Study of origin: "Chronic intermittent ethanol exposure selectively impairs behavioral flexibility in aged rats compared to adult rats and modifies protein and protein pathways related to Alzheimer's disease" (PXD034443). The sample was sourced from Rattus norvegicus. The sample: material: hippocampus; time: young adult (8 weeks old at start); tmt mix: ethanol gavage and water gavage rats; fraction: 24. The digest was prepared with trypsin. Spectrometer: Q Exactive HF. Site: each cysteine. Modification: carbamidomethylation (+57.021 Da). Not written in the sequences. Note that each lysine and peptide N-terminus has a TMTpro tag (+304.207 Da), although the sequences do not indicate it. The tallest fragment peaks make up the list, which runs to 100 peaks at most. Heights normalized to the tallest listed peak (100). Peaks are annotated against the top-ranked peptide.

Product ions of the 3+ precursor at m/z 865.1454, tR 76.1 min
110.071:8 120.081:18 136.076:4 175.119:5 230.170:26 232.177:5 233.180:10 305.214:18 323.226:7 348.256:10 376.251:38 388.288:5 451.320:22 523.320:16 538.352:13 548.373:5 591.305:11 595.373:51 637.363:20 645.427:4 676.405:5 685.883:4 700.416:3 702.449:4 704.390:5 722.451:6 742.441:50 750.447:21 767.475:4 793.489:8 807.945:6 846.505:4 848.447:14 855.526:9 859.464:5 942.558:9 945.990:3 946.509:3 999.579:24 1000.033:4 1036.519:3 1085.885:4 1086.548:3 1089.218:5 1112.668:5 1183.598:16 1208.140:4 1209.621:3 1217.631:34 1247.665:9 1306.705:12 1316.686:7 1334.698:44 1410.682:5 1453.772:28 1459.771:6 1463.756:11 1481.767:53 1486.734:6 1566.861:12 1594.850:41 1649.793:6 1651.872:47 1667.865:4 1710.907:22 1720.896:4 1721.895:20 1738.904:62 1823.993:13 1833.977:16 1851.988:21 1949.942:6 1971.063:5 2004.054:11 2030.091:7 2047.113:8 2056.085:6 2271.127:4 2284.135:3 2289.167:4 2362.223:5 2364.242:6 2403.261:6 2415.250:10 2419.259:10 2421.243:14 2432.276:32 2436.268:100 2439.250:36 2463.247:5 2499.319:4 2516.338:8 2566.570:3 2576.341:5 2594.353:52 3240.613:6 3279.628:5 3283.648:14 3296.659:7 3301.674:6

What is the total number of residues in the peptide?
Length: 19 residues.

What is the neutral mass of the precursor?
2592.414 Da, where the mass equals 3 times (m/z − 1.00728).

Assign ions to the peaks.
451.320 (y1+ +K); 538.352 (y2+ +S); 595.373 (y3+ +G); 742.441 (y4+ +F); 855.526 (y5+ +L); 942.558 (y6+ +S); 999.579 (y7+ +G); 1112.668 (y8+ +L); 1721.895 (y14+); 676.405 (b3+ +SQR); 1247.665 (b9+); 1334.698 (b10+ +S); 1481.767 (b11+ +F); 1594.850 (b12+ +L); 1651.872 (b13+ +G); 1738.904 (b14+ +S); 1851.988 (b15+ +L); 1000.033 (b16++ +F); 2056.085 (b17+ +G); 1316.686 (b10-H2O+); 1463.756 (b11-H2O+); 1720.896 (b14-H2O+); 1833.977 (b15-H2O+); 1306.705 (a10+); 1453.772 (a11+); 1566.861 (a12+); 1710.907 (a14+); 1823.993 (a15+); 859.464 (p-NH3+++); 120.081 (F immonium); 305.214 (tag ion)

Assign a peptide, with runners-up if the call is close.
SQRPVSNSSSFLGSLFGSK (prob. 0.99)

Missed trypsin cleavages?
No, none.